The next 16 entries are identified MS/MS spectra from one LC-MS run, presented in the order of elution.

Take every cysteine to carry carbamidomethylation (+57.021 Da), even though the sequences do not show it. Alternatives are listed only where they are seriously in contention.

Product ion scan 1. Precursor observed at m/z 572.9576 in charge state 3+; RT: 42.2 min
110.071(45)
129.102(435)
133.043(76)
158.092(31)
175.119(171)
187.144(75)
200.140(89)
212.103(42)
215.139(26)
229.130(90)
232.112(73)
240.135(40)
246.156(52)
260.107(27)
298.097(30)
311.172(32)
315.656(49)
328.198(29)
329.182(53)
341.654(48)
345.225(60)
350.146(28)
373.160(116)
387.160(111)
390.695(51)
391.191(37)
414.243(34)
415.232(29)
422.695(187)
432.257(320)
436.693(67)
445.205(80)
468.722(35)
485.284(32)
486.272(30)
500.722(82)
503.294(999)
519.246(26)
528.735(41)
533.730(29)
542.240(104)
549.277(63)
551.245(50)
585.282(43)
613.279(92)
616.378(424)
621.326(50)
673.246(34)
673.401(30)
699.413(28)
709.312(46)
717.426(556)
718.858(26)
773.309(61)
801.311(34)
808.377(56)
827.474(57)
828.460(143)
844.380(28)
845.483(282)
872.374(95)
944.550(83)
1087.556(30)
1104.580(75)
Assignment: AKEM(ox)HCVQTIASVAR (98%)
Mods: oxidation on M4
Mass error: +3.6 ppm
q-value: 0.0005
Protein's organism: Homo sapiens
Peaks accounted for:
y1: 175.119
y2: 246.156
y3: 345.225
y4: 432.257
y5: 503.294
y6: 616.378
y7: 717.426
y8: 845.483
y9: 944.550
y10: 1104.580
y11++: 621.326
y14+++: 549.277
b2: 200.140
b3: 329.182
b5: 613.279
b6: 773.309
b6++: 387.160
b7: 872.374
b7++: 436.693
b8++: 500.722
b9++: 551.245
y1-NH3: 158.092
y2-NH3: 229.130
y3-NH3: 328.198
y4-H2O: 414.243
y4-NH3: 415.232
y5-H2O: 485.284
y5-NH3: 486.272
y7-H2O: 699.413
y8-H2O: 827.474
y8-NH3: 828.460
y10-NH3: 1087.556
b3-H2O: 311.172
b6-CH4SO: 709.312
b7-CH4SO: 808.377
b9-H2O++: 542.240
a5: 585.282
a7: 844.380
internal TI-CO: 187.144
internal TI: 215.139
internal CV-CO: 232.112
internal CV: 260.107
internal HC: 298.097
imm. H: 110.071
imm. C(cam): 133.043

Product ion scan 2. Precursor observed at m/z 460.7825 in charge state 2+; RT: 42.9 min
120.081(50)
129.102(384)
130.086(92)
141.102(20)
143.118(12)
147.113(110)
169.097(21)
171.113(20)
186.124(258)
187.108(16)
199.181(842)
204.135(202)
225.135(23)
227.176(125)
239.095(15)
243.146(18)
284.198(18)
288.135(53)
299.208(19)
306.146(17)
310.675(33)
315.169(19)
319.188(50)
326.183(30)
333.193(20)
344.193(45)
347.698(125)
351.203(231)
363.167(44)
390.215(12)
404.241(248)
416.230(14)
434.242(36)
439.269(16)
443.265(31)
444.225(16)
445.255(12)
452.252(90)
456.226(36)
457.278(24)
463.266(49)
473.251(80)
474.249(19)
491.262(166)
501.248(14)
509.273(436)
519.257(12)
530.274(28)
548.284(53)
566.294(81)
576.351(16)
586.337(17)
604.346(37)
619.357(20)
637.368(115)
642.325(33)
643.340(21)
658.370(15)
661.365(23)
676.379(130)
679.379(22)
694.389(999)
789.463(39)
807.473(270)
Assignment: LLGKGTFGK (99%)
Mods: none
Mass error: +1.5 ppm
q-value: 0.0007
Peaks accounted for:
y1: 147.113
y2: 204.135
y3: 351.203
y4: 452.252
y5: 509.273
y6: 637.368
y6++: 319.188
y7: 694.389
y7++: 347.698
y8: 807.473
y8++: 404.241
b2: 227.176
b3: 284.198
y1-H2O: 129.102
y1-NH3: 130.086
y2-H2O: 186.124
y2-NH3: 187.108
y3-H2O: 333.193
y4-H2O: 434.242
y5-H2O: 491.262
y6-H2O: 619.357
y6-NH3++: 310.675
y7-H2O: 676.379
y8-H2O: 789.463
a2: 199.181
internal LG-CO: 143.118
internal LG: 171.113
internal GKG: 243.146
internal GTF-H2O: 288.135
internal LGK: 299.208
internal GTF: 306.146
internal GKGT: 344.193
internal GTFG: 363.167
imm. F: 120.081

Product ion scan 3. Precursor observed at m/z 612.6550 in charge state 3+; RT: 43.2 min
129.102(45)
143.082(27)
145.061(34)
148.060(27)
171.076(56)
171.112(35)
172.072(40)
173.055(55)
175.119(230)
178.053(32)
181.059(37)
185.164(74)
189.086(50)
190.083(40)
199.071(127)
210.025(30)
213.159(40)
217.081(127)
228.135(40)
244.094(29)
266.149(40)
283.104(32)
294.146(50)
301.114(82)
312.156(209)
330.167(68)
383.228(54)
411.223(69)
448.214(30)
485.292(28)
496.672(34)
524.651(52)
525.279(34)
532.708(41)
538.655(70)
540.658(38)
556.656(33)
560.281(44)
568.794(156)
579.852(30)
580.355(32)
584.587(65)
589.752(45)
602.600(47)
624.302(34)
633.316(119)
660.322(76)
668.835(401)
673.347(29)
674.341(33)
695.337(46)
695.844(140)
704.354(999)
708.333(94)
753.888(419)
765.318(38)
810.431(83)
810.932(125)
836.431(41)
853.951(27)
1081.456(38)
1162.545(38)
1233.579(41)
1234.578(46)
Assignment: ESLVAAESGRKPYTGDR (90%)
Mods: none
Mass error: +14.1 ppm
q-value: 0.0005
Protein's organism: Homo sapiens
Peaks accounted for:
y1: 175.119
y4: 448.214
y6: 708.333
y7: 836.431
y9++: 525.279
y10++: 568.794
y11++: 633.316
y12++: 668.835
y13++: 704.354
y14++: 753.888
y15++: 810.431
y16++: 853.951
b2: 217.081
b3: 330.167
y10-NH3++: 560.281
y12-NH3++: 660.322
y13-NH3++: 695.844
b2-H2O: 199.071
b3-H2O: 312.156
b4-H2O: 411.223
a2: 189.086
internal AA: 143.082
internal SG: 145.061
internal VA: 171.112
internal GD: 173.055
internal LV-CO: 185.164
internal LV: 213.159
y15++ 13C: 810.932

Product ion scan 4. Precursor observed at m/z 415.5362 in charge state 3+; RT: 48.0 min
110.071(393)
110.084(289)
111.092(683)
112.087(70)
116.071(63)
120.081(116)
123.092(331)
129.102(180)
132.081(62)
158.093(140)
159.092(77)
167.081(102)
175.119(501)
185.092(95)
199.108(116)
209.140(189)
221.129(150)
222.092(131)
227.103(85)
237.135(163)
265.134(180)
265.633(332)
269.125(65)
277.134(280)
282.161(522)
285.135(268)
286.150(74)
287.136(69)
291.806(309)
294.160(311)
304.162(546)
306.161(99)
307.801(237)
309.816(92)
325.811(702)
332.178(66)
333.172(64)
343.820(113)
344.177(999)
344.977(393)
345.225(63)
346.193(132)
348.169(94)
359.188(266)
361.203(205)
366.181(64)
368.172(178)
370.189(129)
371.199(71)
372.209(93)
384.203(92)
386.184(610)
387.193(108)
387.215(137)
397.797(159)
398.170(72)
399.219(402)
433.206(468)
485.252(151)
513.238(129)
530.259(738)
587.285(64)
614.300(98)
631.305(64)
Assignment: TFHVETPEER (99%)
Mods: none
Mass error: +2.8 ppm
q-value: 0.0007
Protein's organism: Homo sapiens
Peaks accounted for:
y1: 175.119
y2: 304.162
y3: 433.206
y4: 530.259
y4++: 265.633
y5: 631.305
b3: 386.184
b4: 485.252
b5: 614.300
y1-NH3: 158.093
y2-H2O: 286.150
y2-NH3: 287.136
y4-NH3: 513.238
b3-H2O: 368.172
a2: 221.129
internal HVE-H2O: 348.169
internal HVE: 366.181
internal FHV: 384.203
imm. H: 110.071
imm. R-NH3: 112.087
imm. F: 120.081

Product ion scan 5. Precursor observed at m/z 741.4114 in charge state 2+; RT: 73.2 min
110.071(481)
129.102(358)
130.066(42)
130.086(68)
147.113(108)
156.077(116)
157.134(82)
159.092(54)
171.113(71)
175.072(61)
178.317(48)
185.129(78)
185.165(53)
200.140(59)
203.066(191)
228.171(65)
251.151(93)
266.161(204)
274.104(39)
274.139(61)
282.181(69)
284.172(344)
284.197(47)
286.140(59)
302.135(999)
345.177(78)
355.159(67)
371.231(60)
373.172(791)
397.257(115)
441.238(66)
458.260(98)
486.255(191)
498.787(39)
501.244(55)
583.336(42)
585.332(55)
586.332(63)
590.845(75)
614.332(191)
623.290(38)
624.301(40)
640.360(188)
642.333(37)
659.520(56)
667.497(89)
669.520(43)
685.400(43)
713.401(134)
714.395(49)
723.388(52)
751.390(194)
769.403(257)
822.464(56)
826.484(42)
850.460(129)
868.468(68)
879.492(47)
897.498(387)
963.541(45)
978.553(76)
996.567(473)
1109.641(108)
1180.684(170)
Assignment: SDVAIVKEGWLHK (99%)
Mods: none
Mass error: +3.0 ppm
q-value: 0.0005
Protein's organism: Homo sapiens
Peaks accounted for:
y1: 147.113
y2: 284.172
y3: 397.257
y4: 583.336
y5: 640.360
y6: 769.403
y7: 897.498
y8: 996.567
y8++: 498.787
y9: 1109.641
y10: 1180.684
y10++: 590.845
b2: 203.066
b3: 302.135
b4: 373.172
b5: 486.255
b6: 585.332
y1-H2O: 129.102
y1-NH3: 130.086
y2-H2O: 266.161
y6-H2O: 751.390
y7-H2O: 879.492
y8-H2O: 978.553
b4-H2O: 355.159
b9-H2O++: 441.238
a2: 175.072
a3: 274.139
a4: 345.177
a5: 458.260
internal AI-CO: 157.134
internal VA: 171.113
internal AI: 185.129
internal VK: 228.171
internal LH: 251.151
internal VAI: 284.197
internal DVA: 286.140
internal KEGW: 501.244
imm. H: 110.071
imm. W: 159.092

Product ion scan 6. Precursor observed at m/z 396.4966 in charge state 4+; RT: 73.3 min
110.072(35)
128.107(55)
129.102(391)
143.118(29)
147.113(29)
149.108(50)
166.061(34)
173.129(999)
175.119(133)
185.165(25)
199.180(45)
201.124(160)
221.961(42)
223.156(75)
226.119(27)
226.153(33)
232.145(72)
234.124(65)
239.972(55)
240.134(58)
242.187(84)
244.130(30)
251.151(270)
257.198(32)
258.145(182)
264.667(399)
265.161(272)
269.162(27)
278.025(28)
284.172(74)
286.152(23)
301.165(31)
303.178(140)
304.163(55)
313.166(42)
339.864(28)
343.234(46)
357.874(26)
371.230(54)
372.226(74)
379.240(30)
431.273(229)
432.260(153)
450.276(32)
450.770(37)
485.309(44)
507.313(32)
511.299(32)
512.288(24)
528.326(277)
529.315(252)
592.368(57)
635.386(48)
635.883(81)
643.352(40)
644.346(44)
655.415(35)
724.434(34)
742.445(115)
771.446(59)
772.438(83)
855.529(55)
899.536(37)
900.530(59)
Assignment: SLLSGLLKKDPKQR (99%)
Mods: none
Mass error: +0.4 ppm
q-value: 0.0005
Protein's organism: Homo sapiens
Peaks accounted for:
y1: 175.119
y2: 303.178
y3: 431.273
y4: 528.326
y4++: 264.667
y5: 643.352
y6: 771.446
y7: 899.536
y7++: 450.276
y11++: 635.386
b2: 201.124
y2-NH3: 286.152
y4-NH3: 511.299
a2: 173.129
internal PK: 226.153
internal LSG-H2O: 240.134
internal LK: 242.187
internal KD: 244.130
internal KK: 257.198
internal LSG: 258.145
internal LLSG: 371.230
internal KKD: 372.226
internal LKKD: 485.309

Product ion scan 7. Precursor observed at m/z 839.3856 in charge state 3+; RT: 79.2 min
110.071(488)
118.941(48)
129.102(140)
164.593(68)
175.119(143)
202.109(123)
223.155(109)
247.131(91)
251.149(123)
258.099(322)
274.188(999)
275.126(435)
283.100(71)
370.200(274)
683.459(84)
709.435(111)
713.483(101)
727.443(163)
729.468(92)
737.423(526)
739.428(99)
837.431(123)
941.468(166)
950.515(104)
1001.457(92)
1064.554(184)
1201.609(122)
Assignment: HHLATCSM(ox)M(ox)VDHNIYVWDVR (90%)
Mods: oxidation on M8 and oxidation on M9
Mass error: +6.1 ppm
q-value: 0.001
Protein's organism: Homo sapiens
Peaks accounted for:
y1: 175.119
y2: 274.188
y6: 837.431
y7: 950.515
y8: 1064.554
y9: 1201.609
b2: 275.126
b3-H2O: 370.200
a2: 247.131
internal HL-CO: 223.155
internal HL: 251.149
imm. H: 110.071

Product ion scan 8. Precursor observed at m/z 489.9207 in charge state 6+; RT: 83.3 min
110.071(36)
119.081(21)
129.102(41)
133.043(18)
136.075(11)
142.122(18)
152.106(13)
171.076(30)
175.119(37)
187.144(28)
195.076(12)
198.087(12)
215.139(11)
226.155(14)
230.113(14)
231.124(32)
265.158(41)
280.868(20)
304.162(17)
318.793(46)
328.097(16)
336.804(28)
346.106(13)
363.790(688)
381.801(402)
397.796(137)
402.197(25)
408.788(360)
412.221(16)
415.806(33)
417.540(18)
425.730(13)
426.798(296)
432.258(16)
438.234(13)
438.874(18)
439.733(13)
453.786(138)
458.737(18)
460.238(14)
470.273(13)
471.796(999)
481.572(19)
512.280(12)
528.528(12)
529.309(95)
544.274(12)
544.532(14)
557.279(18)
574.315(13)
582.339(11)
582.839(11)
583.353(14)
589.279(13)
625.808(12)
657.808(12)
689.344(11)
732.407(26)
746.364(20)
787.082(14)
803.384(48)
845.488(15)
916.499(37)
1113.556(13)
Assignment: LTQSM(ox)AIIRYIADKHNM(ox)LGGCPKER (90%)
Mods: oxidation on M5 and oxidation on M17
Mass error: +4.5 ppm
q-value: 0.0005
Protein's organism: Schistosoma japonicum
Peaks accounted for:
y1: 175.119
y2: 304.162
y3: 432.258
y4: 529.309
y4++: 265.158
y5: 689.344
y6: 746.364
y7: 803.384
y7++: 402.197
y8++: 458.737
y10++: 589.279
y11++: 657.808
y11+++: 438.874
y12+++: 481.572
b2: 215.139
y4-NH3: 512.280
y10-CH4SO: 1113.556
y10-CH4SO++: 557.279
y11-CH4SO++: 625.808
b4-H2O: 412.221
a2: 187.144
imm. H: 110.071
imm. C(cam): 133.043
imm. Y: 136.075

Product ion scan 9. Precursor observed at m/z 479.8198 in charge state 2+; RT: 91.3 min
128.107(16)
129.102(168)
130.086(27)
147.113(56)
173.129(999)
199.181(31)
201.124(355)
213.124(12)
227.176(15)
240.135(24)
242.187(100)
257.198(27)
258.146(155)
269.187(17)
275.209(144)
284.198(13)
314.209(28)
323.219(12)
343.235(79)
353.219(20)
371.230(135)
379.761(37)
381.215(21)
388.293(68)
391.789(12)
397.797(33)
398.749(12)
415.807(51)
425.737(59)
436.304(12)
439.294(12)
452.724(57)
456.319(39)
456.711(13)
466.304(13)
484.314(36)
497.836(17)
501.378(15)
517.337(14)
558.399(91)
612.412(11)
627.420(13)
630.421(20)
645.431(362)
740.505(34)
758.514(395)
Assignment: SLLSGLLKK (99%)
Mods: none
Mass error: +2.9 ppm
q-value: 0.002
Protein's organism: Homo sapiens
Peaks accounted for:
y1: 147.113
y2: 275.209
y3: 388.293
y4: 501.378
y5: 558.399
y6: 645.431
y6++: 323.219
y7: 758.514
y7++: 379.761
y8++: 436.304
b2: 201.124
b3: 314.209
y1-H2O: 129.102
y1-NH3: 130.086
y2-H2O: 257.198
y6-H2O: 627.420
y7-H2O: 740.505
a2: 173.129
internal LL-CO: 199.181
internal LL: 227.176
internal LSG-H2O: 240.135
internal LK: 242.187
internal LSG: 258.146
internal GLL: 284.198
internal LLSG: 371.230

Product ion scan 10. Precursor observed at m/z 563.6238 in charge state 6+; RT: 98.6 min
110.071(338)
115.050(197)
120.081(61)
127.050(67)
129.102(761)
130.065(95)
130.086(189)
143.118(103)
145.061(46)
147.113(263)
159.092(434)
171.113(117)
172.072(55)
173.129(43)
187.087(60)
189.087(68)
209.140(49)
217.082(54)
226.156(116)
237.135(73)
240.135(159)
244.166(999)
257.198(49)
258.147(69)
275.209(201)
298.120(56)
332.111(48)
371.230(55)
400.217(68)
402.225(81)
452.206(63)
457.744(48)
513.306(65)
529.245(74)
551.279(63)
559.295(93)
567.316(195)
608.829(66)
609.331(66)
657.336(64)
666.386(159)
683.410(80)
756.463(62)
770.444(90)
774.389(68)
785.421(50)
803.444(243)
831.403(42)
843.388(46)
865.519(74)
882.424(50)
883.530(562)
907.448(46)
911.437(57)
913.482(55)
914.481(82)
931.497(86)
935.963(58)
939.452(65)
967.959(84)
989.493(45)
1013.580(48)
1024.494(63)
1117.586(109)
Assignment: LGGGSEDAKEIM(ox)QHRFFAGIVWQHVYEKK (90%)
Mods: oxidation on M12
Mass error: +5.0 ppm
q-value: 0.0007
Protein's organism: Homo sapiens
Peaks accounted for:
y1: 147.113
y2: 275.209
y4: 567.316
y5: 666.386
y6: 803.444
y6++: 402.225
y7: 931.497
y8: 1117.586
y8++: 559.295
y9++: 608.829
b2: 171.113
b19++: 1024.494
y1-H2O: 129.102
y1-NH3: 130.086
y2-H2O: 257.198
y7-H2O: 913.482
y7-NH3: 914.481
y7-NH3++: 457.744
a2: 143.118
internal GGG: 172.072
internal SED: 332.111
internal KEI: 371.230
internal WQH: 452.206
internal HVYE: 529.245
internal VWQH: 551.279
imm. H: 110.071
imm. F: 120.081
imm. W: 159.092
y9++ 13C: 609.331

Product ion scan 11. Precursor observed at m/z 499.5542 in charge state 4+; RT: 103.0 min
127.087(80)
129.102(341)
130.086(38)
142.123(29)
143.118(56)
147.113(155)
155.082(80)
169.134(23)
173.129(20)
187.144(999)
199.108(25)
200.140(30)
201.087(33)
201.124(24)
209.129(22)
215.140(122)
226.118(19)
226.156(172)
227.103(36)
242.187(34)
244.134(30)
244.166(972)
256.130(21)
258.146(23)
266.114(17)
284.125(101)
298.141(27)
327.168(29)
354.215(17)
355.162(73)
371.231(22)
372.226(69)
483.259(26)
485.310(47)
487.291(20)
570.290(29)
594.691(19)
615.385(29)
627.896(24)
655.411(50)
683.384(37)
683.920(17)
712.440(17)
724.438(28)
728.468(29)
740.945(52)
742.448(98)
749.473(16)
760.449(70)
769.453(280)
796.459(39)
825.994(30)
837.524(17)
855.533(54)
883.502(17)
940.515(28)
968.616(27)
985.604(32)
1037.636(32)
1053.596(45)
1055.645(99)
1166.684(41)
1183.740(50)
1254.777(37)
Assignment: TLGPEAKSLLSGLLKKDPK (90%)
Mods: none
Mass error: +5.1 ppm
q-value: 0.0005
Protein's organism: Homo sapiens
Peaks accounted for:
y1: 147.113
y2: 244.166
y4: 487.291
y5: 615.385
y6: 728.468
y9: 985.604
y14++: 749.473
b2: 215.140
y1-H2O: 129.102
y1-NH3: 130.086
y2-H2O: 226.156
a2: 187.144
internal GP-CO: 127.087
internal GP: 155.082
internal SL-CO: 173.129
internal PE-CO: 199.108
internal AK: 200.140
internal EA: 201.087
internal SL: 201.124
internal PE: 227.103
internal LK: 242.187
internal LSG: 258.146
internal GPE-H2O: 266.114
internal GPE: 284.125
internal PEA: 298.141
internal GPEA: 355.162
internal LLSG: 371.231
internal KKD: 372.226
internal LKKD: 485.310

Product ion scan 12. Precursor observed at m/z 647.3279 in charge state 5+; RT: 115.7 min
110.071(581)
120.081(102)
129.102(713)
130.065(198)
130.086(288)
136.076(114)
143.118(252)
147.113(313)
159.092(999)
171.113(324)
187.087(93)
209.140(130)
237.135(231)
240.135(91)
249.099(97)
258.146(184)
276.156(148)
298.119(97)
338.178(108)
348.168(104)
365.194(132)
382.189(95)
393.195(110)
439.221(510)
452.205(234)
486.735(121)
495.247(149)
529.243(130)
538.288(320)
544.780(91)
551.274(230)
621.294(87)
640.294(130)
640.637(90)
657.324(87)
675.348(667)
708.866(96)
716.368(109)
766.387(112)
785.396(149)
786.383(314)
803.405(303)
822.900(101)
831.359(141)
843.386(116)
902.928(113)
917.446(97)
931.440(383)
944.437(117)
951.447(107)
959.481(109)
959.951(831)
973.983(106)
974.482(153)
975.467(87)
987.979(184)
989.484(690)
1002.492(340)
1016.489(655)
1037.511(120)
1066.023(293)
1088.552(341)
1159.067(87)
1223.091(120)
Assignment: LGGGSEDAKEIMQHRFFAGIVWQHVYEK (90%)
Mods: none
Mass error: +3.3 ppm
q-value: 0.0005
Protein's organism: Homo sapiens
Peaks accounted for:
y1: 147.113
y2: 276.156
y3: 439.221
y4: 538.288
y5: 675.348
y5++: 338.178
y6: 803.405
y7: 989.484
y7++: 495.247
y8: 1088.552
y8++: 544.780
y25+++: 1002.492
b2: 171.113
b10: 944.437
b18++: 987.979
b19++: 1016.489
y1-H2O: 129.102
y1-NH3: 130.086
y2-H2O: 258.146
y6-H2O: 785.396
y6-NH3: 786.383
y7-NH3++: 486.735
a2: 143.118
internal HV-CO: 209.140
internal HV: 237.135
internal QHV: 365.194
internal WQH: 452.205
internal HVYE: 529.243
internal VWQH: 551.274
imm. H: 110.071
imm. F: 120.081
imm. Y: 136.076
imm. W: 159.092

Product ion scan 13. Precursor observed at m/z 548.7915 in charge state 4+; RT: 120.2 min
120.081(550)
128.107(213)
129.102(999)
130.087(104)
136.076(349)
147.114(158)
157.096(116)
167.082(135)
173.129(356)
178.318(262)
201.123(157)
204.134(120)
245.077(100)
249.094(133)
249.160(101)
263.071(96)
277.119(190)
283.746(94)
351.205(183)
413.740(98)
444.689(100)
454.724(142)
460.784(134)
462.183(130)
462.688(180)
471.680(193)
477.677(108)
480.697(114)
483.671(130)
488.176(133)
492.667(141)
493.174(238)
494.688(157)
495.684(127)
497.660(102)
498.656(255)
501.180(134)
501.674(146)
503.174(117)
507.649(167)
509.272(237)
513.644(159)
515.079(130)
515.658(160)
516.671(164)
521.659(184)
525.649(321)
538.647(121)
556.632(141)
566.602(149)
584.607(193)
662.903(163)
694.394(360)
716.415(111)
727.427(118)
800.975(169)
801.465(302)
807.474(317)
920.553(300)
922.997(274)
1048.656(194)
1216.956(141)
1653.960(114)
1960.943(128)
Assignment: VTM(ox)NEFEYLKLLGKGTFGK picked at isotope +1 (85%) / none of these (15%)
Mods: oxidation on M3
Peaks accounted for:
y1: 147.114
y2: 204.134
y3: 351.205
y5: 509.272
y7: 694.394
y8: 807.474
y9: 920.553
y9++: 460.784
y10: 1048.656
y12++: 662.903
y13++: 727.427
b2: 201.123
y1-H2O: 129.102
y1-NH3: 130.087
a2: 173.129
imm. F: 120.081
imm. Y: 136.076

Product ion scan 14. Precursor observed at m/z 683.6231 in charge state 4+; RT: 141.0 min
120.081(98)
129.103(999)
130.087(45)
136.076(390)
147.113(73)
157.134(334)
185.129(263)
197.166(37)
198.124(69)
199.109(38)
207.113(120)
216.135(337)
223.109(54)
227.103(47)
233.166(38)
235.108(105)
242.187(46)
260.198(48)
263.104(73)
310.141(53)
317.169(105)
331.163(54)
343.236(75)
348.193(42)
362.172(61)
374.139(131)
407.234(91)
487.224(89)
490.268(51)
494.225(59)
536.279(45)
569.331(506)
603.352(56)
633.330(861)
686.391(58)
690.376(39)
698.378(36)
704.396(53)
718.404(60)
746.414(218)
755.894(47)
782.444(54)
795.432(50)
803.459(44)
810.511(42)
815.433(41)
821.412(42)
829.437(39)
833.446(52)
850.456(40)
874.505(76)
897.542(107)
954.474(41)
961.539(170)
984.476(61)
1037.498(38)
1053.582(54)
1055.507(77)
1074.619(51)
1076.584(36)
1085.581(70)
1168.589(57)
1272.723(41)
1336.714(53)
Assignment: IAYSKDFETLKVDFLSKLPEM(ox)LK (99%)
Mods: oxidation on M21
Mass error: +2.9 ppm
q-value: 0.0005
Protein's organism: Schistosoma japonicum
Peaks accounted for:
y1: 147.113
y2: 260.198
y3: 407.234
y4: 536.279
y5: 633.330
y5++: 317.169
y6: 746.414
y7: 874.505
y8: 961.539
y9: 1074.619
y11: 1336.714
y12++: 718.404
y13++: 782.444
y20+++: 795.432
b2: 185.129
b3: 348.193
b9: 1055.507
b10: 1168.589
b12++: 698.378
b13++: 755.894
b14++: 829.437
y1-H2O: 129.103
y1-NH3: 130.087
y2-H2O: 242.187
y3-CH4SO: 343.236
y5-CH4SO: 569.331
y7-CH4SO: 810.511
y8-CH4SO: 897.542
y11-CH4SO: 1272.723
b6-NH3++: 331.163
b9-H2O: 1037.498
a2: 157.134
internal SK-H2O: 198.124
internal PE-CO: 199.109
internal AY-CO: 207.113
internal SK: 216.135
internal PE: 227.103
internal AY: 235.108
internal DF: 263.104
internal VDF: 362.172
internal PEM(ox): 374.139
internal LPEM(ox): 487.224
internal KVDF: 490.268
internal YSKD: 494.225
imm. F: 120.081
imm. Y: 136.076

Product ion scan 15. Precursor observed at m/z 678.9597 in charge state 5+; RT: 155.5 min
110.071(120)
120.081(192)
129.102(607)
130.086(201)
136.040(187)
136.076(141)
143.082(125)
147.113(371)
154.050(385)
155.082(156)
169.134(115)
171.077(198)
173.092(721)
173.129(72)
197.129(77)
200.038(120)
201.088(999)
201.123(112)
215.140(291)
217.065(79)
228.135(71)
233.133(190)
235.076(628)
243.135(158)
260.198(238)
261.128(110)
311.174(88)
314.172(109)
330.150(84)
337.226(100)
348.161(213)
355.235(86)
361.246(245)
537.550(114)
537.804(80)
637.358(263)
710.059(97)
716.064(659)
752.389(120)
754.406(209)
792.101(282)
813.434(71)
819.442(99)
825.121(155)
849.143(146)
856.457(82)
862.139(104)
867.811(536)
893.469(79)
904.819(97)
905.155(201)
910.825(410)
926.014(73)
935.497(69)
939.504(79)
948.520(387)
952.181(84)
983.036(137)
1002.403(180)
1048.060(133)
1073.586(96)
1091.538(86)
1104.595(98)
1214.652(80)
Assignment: AEISM(ox)LEGAVLDIRYGVSRIAYSKDFETLK (90%)
Mods: oxidation on M5
Mass error: +2.4 ppm
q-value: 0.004
Protein's organism: Schistosoma japonicum
Peaks accounted for:
y1: 147.113
y2: 260.198
y3: 361.246
y5: 637.358
y6: 752.389
y18++: 1073.586
y18+++: 716.064
y20+++: 792.101
y21+++: 825.121
y23+++: 867.811
y24+++: 910.825
y25+++: 948.520
b2: 201.088
b3: 314.172
b21+++: 754.406
y1-H2O: 129.102
y1-NH3: 130.086
a2: 173.092
internal IS-CO: 173.129
internal TL-H2O: 197.129
internal IS: 201.123
internal TL: 215.140
internal SM(ox)-H2O: 217.065
internal GAV: 228.135
internal M(ox)L-CO: 233.133
internal SM(ox): 235.076
internal EI: 243.135
internal M(ox)L: 261.128
internal ISM(ox)-H2O: 330.150
internal ISM(ox): 348.161
imm. F: 120.081
imm. Y: 136.076

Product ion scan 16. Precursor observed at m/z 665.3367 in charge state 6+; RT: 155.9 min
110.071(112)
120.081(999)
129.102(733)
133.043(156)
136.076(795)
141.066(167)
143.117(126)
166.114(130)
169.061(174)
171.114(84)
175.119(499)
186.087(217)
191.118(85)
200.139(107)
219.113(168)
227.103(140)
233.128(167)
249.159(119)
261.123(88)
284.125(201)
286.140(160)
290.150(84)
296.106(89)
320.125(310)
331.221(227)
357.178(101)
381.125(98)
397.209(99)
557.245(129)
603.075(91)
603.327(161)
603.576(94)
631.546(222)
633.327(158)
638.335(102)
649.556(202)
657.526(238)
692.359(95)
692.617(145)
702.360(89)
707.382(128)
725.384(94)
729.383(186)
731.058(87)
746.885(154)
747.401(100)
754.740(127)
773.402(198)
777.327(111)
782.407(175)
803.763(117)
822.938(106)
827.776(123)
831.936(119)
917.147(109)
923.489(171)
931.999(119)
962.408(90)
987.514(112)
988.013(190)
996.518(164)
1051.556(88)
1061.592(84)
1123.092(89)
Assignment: ANPEGLCYGLFGDLAFAAKESLVAAESGRKPYTGDRR (90%)
Mods: only the fixed ones
Mass error: +0.5 ppm
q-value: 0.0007
Protein's organism: Homo sapiens
Peaks accounted for:
y1: 175.119
y2: 331.221
y2++: 166.114
y10++: 603.327
y13++: 746.885
y14++: 782.407
y15++: 831.936
y17++: 931.999
y18++: 996.518
y19+++: 707.382
y20+++: 731.058
y21+++: 754.740
y22+++: 803.763
b2: 186.087
b9: 962.408
y11-NH3++: 638.335
y12-H2O++: 702.360
y14-H2O++: 773.402
y15-H2O++: 822.938
y17-NH3++: 923.489
y18-H2O++: 987.514
y18-NH3++: 988.013
y19-H2O++: 1051.556
y21-NH3++: 1123.092
b2-NH3: 169.061
internal GL-CO: 143.117
internal GL: 171.114
internal AF-CO: 191.118
internal AK: 200.139
internal AF: 219.113
internal PE: 227.103
internal PY-CO: 233.128
internal PY: 261.123
internal PEG: 284.125
internal GDL: 286.140
internal AFA: 290.150
internal FGD: 320.125
internal GDLA: 357.178
internal CYG: 381.125
internal PEGL: 397.209
imm. F: 120.081
imm. C(cam): 133.043
imm. Y: 136.076

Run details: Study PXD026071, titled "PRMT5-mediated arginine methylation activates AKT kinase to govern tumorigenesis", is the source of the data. Species sampled: Homo sapiens. HA-AKT1 immunoprecipitated from transfected HEK293T cells, SDS-PAGE band excised, trypsin digested; EASY nLC 1200, C18 50 cm column, 180 min gradient; Orbitrap Fusion Lumos DDA with HCD; MaxQuant search. Recorded for this sample: strain: HEK293T; material: cells; genotype: HA-AKT1 overexpression; time: 48 h post transfection; extract: HA immunoprecipitation, AKT1 gel band. Enzyme used for proteolysis: trypsin. Acquired on Orbitrap Fusion Lumos with HCD.